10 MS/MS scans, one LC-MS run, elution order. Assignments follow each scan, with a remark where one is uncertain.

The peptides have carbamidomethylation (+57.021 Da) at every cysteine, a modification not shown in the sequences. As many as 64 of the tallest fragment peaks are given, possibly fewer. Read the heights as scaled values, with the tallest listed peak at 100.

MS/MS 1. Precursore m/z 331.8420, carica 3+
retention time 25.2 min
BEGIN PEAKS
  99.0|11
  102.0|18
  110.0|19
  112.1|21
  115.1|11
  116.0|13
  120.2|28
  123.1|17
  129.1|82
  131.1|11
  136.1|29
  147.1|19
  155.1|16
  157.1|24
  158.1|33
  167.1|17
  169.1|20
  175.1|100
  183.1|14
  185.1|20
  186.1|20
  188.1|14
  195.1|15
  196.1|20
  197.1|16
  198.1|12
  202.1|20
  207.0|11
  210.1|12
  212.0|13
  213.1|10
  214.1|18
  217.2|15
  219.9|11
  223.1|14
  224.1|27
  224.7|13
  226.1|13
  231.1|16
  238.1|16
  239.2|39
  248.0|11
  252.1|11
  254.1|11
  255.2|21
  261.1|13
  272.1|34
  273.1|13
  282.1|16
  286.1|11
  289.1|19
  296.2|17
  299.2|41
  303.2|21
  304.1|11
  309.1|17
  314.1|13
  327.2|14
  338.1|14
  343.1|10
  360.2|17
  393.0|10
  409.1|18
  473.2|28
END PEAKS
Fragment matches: y1+ +R = 175.1, y2+ +Y = 338.1, y3+ +A = 409.1, b2+ +RG = 214.1, b3+ +I = 327.2, a1+ = 129.1, a3+ = 299.2, imm Y = 136.1
Peptide: RGIEEAYR [moderate, 80%]

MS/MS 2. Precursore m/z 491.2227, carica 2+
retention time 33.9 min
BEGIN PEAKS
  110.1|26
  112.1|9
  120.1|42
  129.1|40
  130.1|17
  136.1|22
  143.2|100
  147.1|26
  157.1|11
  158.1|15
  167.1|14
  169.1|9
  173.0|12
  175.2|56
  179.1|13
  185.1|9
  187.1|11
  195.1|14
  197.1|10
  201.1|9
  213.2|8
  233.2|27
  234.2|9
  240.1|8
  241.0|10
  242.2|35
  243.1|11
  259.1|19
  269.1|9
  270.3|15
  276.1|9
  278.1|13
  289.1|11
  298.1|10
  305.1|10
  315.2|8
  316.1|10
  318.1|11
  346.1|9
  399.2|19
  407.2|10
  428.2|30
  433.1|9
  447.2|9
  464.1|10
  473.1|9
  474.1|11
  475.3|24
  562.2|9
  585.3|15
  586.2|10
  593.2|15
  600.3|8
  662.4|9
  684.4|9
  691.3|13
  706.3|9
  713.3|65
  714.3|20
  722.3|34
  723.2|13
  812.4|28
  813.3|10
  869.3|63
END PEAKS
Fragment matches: y1+ +K = 147.1, y2+ +M = 278.1, y3+ +E = 407.2, y5+ +GE = 593.2, y6+ +L = 706.3, b2+ +QM(+15.99) = 276.1, y1-H2O+ = 129.1, b2-NH3+ = 259.1, b4-H2O+ = 428.2
Peptide: QM(+15.99)LGEEMK [high, 90%]
Monoisotopic mass: 980.4307 Da

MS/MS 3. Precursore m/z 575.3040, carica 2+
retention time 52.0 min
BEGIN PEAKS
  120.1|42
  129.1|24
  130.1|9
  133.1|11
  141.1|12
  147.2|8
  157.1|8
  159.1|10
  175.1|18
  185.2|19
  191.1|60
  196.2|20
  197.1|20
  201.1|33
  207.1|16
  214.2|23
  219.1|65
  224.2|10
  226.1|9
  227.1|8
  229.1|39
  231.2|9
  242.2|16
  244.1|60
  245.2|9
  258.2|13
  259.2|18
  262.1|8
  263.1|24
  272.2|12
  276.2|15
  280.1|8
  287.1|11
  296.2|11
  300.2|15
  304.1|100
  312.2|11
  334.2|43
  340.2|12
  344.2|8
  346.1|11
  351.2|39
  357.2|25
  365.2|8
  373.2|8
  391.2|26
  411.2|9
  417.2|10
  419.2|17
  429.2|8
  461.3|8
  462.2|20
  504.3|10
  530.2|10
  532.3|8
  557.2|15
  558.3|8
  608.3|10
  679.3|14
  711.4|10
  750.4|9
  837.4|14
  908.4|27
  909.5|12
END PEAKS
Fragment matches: y1+ +R = 175.1, y2+ +S = 262.1, y4+ +AQ = 461.3, y5+ +F = 608.3, y6+ +A = 679.3, y6++ = 340.2, y7+ +A = 750.4, y8+ +S = 837.4, y8++ = 419.2, y9+ +A = 908.4, b2+ +QL = 242.2, y1-H2O+ = 157.1, y2-H2O+ = 244.1, y3-NH3+ = 373.2, b2-H2O+ = 224.2, b3-NH3+ = 296.2, a2+ = 214.2, imm F = 120.1, y9+ 13C = 909.5
Peptide: QLASAAFAQSR [very high, 99%]
Monoisotopic mass: 1148.5938 Da

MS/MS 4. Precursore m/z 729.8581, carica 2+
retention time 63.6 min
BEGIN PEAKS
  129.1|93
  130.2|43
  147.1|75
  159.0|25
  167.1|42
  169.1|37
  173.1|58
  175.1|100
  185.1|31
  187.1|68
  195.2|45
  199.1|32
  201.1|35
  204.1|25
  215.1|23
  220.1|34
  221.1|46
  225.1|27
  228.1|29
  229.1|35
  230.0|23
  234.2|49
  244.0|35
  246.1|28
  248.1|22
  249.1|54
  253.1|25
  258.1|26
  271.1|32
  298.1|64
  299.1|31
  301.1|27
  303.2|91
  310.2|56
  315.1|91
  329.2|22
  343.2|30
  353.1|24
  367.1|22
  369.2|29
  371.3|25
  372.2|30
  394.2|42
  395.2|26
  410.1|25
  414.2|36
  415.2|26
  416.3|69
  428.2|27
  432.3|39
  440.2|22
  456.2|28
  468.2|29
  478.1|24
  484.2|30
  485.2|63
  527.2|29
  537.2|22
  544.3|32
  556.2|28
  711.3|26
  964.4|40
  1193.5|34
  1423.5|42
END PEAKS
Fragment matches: y1+ +R = 175.1, y5+ = 537.2, y8++ +NVL = 432.3, y9+ +T = 964.4, y11+ +ND = 1193.5, y3-H2O+ = 301.1, b2-H2O+ = 248.1, b2-NH3+ = 249.1, b4-NH3+ = 478.1
Peptide: QHNDTNVLAFGSR [high, 90%]
Monoisotopic mass: 1457.7011 Da

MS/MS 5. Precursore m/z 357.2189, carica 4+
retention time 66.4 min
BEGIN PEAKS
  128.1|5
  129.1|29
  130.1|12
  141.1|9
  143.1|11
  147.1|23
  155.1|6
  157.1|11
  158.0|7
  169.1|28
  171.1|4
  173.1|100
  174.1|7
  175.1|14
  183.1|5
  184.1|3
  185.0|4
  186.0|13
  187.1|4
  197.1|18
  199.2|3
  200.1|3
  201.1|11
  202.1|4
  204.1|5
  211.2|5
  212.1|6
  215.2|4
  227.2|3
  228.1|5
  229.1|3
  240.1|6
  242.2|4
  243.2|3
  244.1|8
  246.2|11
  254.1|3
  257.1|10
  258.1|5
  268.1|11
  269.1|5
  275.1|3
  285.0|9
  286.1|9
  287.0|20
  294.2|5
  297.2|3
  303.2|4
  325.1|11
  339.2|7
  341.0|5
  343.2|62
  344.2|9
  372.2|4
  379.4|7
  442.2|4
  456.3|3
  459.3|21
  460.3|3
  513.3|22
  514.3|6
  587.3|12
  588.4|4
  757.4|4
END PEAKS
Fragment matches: y1+ +R = 175.1, y2+ +K = 303.2, y4+ +GV = 459.3, y5+ +K = 587.3, y7+ +GL = 757.4, y7++ = 379.4, b2+ +AN = 186.0, b3+ +A = 257.1, y1-H2O+ = 157.1, y4-NH3+ = 442.2, b2-NH3+ = 169.1, b3-NH3+ = 240.1, y4+ 13C = 460.3, y5+ 13C = 588.4
Peptide: ANALLADGLKGVKR [very high, 99%]
Monoisotopic mass: 1424.8463 Da

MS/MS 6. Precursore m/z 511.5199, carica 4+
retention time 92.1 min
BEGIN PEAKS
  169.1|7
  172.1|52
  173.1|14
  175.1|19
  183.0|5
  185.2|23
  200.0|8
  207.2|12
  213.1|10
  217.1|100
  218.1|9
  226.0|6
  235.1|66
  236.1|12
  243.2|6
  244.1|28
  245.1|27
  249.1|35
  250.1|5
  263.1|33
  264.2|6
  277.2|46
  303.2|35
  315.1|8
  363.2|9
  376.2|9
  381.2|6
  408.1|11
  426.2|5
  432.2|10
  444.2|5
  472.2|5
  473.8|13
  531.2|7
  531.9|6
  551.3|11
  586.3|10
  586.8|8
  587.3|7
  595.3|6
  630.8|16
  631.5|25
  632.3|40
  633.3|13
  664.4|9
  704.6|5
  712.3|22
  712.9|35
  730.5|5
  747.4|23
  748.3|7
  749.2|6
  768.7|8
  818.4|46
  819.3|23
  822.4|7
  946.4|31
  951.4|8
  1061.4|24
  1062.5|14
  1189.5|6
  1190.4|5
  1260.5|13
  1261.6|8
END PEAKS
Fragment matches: y1+ +R = 175.1, y2+ +K = 303.2, y3+ +E = 432.2, y5+ +SL = 632.3, y6+ +D = 747.4, y7+ +A = 818.4, y8+ +K = 946.4, y8++ = 473.8, y9+ +D = 1061.4, y9++ = 531.2, y10+ +Q = 1189.5, y10++ = 595.3, y11+ +A = 1260.5, y11++ = 630.8, y12++ +Y = 712.3, b3+ +MLY = 408.1, y10-H2O++ = 586.3, a2+ = 217.1, y5+ 13C = 633.3, y6+ 13C = 748.3, y7+ 13C = 819.3, y9+ 13C = 1062.5, y11+ 13C = 1261.6
Peptide: MLYVIYAQDKADSLEKR [very high, 99%]
Monoisotopic mass: 2042.0507 Da

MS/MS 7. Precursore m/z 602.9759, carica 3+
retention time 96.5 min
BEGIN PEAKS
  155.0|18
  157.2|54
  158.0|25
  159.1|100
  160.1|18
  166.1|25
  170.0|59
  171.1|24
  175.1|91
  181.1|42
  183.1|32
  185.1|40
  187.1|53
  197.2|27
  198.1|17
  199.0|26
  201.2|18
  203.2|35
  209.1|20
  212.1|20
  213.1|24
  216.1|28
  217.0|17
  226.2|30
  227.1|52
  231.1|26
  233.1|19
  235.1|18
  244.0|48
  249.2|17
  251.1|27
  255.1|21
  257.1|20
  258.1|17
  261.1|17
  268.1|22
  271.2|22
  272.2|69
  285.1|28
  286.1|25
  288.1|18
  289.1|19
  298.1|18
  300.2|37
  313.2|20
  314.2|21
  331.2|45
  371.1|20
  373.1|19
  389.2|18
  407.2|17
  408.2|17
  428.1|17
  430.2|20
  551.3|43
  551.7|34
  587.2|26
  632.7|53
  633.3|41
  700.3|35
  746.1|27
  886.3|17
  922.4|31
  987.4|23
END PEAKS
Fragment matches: y1+ +R = 175.1, y2+ +R = 331.2, y2++ = 166.1, y10++ = 551.3, y11++ +Y = 632.7, b2+ +LW = 300.2, b3+ +Q = 428.1, y1-H2O+ = 157.2, y2-H2O+ = 313.2, y2-NH3+ = 314.2, y5-NH3+ = 587.2, a2+ = 272.2, imm W = 159.1
Peptide: LWQDYPTSVLASDRR [high, 90%]
Monoisotopic mass: 1805.9060 Da

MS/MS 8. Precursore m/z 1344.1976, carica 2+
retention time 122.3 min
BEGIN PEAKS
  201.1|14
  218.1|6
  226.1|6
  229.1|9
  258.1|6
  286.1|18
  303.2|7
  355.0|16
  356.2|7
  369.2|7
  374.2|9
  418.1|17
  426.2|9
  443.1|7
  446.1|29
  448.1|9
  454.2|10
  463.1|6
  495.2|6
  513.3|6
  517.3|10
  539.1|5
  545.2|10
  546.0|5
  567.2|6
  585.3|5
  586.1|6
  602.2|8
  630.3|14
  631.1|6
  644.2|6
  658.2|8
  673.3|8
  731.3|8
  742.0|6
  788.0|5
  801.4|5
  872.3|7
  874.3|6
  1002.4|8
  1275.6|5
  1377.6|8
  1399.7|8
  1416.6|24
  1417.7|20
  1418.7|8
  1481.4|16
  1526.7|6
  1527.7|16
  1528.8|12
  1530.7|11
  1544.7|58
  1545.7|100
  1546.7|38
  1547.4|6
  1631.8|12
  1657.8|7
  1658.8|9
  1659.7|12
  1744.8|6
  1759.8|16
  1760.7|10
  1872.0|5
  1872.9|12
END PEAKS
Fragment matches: y2+ +RK = 303.2, y5+ +VIS = 602.2, y6+ +A = 673.3, y8+ +AG = 801.4, y13+ = 1275.6, y16+ +PAT = 1544.7, y19+ +LTL = 1872.0, b4+ = 369.2, y2-NH3+ = 286.1, y5-NH3+ = 585.3, y16-H2O+ = 1526.7, y16-NH3+ = 1527.7, b6-H2O+ = 539.1, a18+ = 1744.8, y10+ or a10+ = 1002.4, y16-NH3+ 13C = 1528.8
Peptide: SAIPMGCVLTLPATGSESNAGAVISRK [high, 90%]
Monoisotopic mass: 2686.3782 Da

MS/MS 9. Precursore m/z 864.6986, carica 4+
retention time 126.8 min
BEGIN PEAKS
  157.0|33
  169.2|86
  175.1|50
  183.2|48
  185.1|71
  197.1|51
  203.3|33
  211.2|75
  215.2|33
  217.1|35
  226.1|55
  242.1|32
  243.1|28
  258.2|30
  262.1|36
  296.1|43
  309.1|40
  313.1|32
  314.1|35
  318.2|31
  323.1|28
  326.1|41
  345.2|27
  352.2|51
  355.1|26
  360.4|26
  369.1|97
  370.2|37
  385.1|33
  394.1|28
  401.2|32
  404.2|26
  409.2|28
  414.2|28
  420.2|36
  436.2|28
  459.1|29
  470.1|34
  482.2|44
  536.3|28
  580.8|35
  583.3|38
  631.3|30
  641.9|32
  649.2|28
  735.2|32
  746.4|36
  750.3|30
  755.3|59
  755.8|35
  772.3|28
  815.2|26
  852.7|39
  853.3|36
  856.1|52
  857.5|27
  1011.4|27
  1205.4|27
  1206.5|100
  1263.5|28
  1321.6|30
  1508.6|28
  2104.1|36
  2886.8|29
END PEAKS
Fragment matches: y1+ +R = 175.1, y3+ +PP = 369.1, y4+ +L = 482.2, y5+ +T = 583.3, y6+ +Y = 746.4, y10+ = 1206.5, y11+ +D = 1321.6, b6+ = 631.3, b14+ = 1508.6, b14++ = 755.3, b15+++ +P = 536.3, b16++ +V = 852.7, b19++ +FAV = 1011.4, y1-H2O+ = 157.0, b12-H2O+ = 1263.5, y3++ or b2-H2O+ = 185.1, b3-H2O+ or y4++ = 242.1
Peptide: TTGDKQAFHSAHVQPVFAVLDPVYTYTLPPR [high, 90%]
Monoisotopic mass: 3454.7674 Da

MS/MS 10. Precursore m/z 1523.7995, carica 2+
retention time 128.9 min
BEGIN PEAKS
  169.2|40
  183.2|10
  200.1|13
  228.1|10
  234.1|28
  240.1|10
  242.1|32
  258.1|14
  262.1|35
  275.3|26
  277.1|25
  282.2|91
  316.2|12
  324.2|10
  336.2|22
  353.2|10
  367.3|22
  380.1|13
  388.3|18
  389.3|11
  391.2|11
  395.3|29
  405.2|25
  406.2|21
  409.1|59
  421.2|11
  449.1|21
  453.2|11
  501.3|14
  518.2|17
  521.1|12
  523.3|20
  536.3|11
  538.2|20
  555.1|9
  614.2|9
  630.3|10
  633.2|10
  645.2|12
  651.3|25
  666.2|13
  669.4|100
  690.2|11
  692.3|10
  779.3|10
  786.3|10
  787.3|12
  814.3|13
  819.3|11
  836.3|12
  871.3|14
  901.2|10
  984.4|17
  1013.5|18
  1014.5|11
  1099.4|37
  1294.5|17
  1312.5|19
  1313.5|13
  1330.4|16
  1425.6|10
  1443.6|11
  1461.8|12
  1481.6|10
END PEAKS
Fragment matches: y2+ +KK = 275.3, y3+ +L = 388.3, y4+ +L = 501.3, y6+ +PA = 669.4, y14+ = 1461.8, b2+ +NF = 262.1, b3+ +F = 409.1, b4+ +E = 538.2, b5+ +Q = 666.2, b6+ +L = 779.3, b7+ +G = 836.3, y2-NH3+ = 258.1, b3-H2O+ = 391.2, b4-NH3+ = 521.1, b7-NH3+ = 819.3, a2+ = 234.1
Peptide: NFFEQLGVPTHLSDYGLDGSSIPALLKK [high, 90%]
Monoisotopic mass: 3045.5811 Da

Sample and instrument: In terms of species, the sample is from Escherichia coli. The study compares the proteome of an ancestral methanol-dependent Escherichia coli strain (BW25113 ΔfrmA ΔtpiA expressing mdh, hps and phi) grown on methanol plus pyruvate with that of an evolved synthetic methylotroph grown on methanol alone. Five biological replicate cultures per strain were harvested at mid-exponential phase and analysed by label-free proteomics. The sample: material: cells. Digested with trypsin. Analysis was carried out on Orbitrap Fusion Lumos. Fragment m/z values are accurate only to about 0.5.